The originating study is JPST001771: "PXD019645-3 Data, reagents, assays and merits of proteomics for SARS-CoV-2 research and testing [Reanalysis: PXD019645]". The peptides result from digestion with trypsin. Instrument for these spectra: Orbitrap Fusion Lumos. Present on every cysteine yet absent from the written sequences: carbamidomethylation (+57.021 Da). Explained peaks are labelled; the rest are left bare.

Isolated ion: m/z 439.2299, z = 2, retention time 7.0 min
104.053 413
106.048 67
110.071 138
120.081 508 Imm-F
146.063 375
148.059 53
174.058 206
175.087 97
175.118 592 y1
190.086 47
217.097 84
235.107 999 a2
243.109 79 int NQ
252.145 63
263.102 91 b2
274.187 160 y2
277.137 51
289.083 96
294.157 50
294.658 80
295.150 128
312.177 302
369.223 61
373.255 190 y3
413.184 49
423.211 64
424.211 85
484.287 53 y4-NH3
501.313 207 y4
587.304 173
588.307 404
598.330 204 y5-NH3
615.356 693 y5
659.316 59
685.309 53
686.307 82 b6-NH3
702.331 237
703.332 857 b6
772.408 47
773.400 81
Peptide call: DFNQVVR - secure
Monoisotopic mass: 876.4454 Da; Mass error: -0.1 ppm; Cleavages seen: 5 of 6; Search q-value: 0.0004; Residues whose order the peaks leave open: D1-F2